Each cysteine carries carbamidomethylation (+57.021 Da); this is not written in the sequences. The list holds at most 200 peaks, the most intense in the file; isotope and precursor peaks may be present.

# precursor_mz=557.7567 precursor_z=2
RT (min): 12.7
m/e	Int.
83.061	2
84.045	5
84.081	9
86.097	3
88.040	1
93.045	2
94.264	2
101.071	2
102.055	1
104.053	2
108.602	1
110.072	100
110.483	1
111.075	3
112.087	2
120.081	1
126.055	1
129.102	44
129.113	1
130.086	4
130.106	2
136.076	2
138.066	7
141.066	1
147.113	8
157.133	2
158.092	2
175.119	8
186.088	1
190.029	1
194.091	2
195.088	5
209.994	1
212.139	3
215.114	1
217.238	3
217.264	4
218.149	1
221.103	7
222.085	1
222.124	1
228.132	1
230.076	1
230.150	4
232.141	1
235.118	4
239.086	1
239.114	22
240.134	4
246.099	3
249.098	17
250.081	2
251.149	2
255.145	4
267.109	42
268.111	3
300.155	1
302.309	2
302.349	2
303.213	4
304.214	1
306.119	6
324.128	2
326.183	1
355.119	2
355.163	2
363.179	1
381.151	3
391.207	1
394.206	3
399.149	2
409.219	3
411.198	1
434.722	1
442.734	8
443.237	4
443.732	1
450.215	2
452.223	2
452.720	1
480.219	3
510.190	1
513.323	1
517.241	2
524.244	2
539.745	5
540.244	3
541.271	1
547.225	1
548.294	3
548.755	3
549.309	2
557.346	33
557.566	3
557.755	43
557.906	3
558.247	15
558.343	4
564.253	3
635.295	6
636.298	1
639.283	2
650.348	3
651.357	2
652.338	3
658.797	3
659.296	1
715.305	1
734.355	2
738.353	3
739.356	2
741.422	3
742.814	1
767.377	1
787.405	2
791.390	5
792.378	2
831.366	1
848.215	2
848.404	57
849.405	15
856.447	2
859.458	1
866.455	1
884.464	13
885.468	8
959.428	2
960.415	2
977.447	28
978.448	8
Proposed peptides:
  HEGGVANSMGR | 0.99
Elemental formula: C43H71N17O16S | Monoisotopic mass: 1113.4985 Da | Mass error: +0.3 ppm | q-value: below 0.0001
Peak labels: 84.045 imm(E-18); 102.055 imm(E); 104.053 imm(M); 110.072 imm(H); 111.075 imm(H) 13C; 112.087 imm(R-17); 129.113 imm(R); 158.092 y1-17; 175.119 y1; 186.088 internal AN; 215.114 y2-17; 228.132 internal GVA; 232.141 y2; 239.114 a2; 249.098 b2-18; 267.109 b2; 268.111 b2 13C; 306.119 b3-18; 324.128 b3; 363.179 y3; 381.151 b4; 450.215 y4; 452.223 a5; 480.219 b5; 547.225 y5-17; 548.755 parent-18^2; 557.755 parent^2; 564.253 y5; 635.295 y6; 636.298 y6 13C; 734.355 y7; 791.390 y8; 831.366 y9-17; 848.404 y9; 849.405 y9 13C; 959.428 y10-18; 960.415 y10-17; 977.447 y10; 978.448 y10 13C

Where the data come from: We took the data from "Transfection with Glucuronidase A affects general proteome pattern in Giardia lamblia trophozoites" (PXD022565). Organism: Giardia duodenalis assemblage B. Sample conditions: strain: WBC6; material: trophozoites; genotype: wild type (untransfected); medium: modified TYI-S-33. Proteolysis was carried out with trypsin. Instrument = Q Exactive HF; fragmentation = HCD.